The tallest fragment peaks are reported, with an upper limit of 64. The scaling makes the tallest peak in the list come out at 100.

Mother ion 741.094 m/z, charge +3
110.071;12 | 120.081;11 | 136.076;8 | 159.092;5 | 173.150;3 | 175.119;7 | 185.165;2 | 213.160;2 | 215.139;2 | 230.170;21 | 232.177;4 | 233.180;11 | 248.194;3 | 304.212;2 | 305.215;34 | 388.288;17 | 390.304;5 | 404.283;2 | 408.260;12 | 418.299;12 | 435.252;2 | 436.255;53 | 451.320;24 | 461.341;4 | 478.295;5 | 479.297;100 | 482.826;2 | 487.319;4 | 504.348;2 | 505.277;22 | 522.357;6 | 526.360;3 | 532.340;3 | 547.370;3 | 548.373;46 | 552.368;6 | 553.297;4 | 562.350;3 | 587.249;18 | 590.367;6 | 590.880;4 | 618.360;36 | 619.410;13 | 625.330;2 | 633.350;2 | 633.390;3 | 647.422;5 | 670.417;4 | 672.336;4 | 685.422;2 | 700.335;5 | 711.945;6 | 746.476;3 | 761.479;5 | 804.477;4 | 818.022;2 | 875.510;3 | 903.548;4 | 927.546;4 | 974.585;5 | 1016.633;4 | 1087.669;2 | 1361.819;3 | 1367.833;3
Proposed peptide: [TMTpro]-MC[Trioxidation]LVEIEK[TMTpro]APK[TMTpro]
Posterior probability: 90%
Lower-ranked matches: -
PTMs: a TMTpro tag on the N-terminus, trioxidation on C2, a TMTpro tag on K8 and a TMTpro tag on K11
Elemental formula: C79[13C]21H172N16[15N]6O28S2
Explained intensity: 39%
Bonds covered: 10 of 10
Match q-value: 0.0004
Protein match: NADH-ubiquinone oxidoreductase 75 kDa subunit, mitochondrial (NDUFS1, P28331)
Observed mass: 2220.260 Da
What each peak is:
110.071;12 ? | 120.081;11 ? | 136.076;8 ? | 159.092;5 ? | 173.150;3 ? | 175.119;7 ? | 185.165;2 ? | 213.160;2 ? | 215.139;2 ? | 230.170;21 ? | 232.177;4 ? | 233.180;11 ? | 248.194;3 ? | 304.212;2 ? | 305.215;34 intact tag | 388.288;17 ? | 390.304;5 ? | 404.283;2 ? | 408.260;12 a(1) | 418.299;12 ? | 435.252;2 ? | 436.255;53 b(1) | 451.320;24 y(1) | 461.341;4 ? | 478.295;5 ? | 479.297;100 ? | 482.826;2 ? | 487.319;4 ? | 504.348;2 ? | 505.277;22 ? | 522.357;6 ? | 526.360;3 y(4)++ | 532.340;3 ? | 547.370;3 ? | 548.373;46 y(2) | 552.368;6 ? | 553.297;4 ? | 562.350;3 ? | 587.249;18 b(2) | 590.367;6 ? | 590.880;4 y(5)++ | 618.360;36 ? | 619.410;13 y(3) | 625.330;2 ? | 633.350;2 ? | 633.390;3 internal EK[TMTpro]A | 647.422;5 y(6)++ | 670.417;4 ? | 672.336;4 a(3) | 685.422;2 ? | 700.335;5 b(3) | 711.945;6 y(7)++ | 746.476;3 internal IEK[TMTpro]A | 761.479;5 y(8)++ | 804.477;4 internal EIEK[TMTpro] | 818.022;2 y(9)++ | 875.510;3 ? | 903.548;4 ? | 927.546;4 ? | 974.585;5 ? | 1016.633;4 ? | 1087.669;2 ? | 1361.819;3 ? | 1367.833;3 ?

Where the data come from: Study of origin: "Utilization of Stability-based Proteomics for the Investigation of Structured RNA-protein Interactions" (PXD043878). organism=Homo sapiens. Sample conditions: strain: LNCaP; material: nuclear lysate. Protease: trypsin. Data were collected with HCD fragmentation on Orbitrap Exploris 480.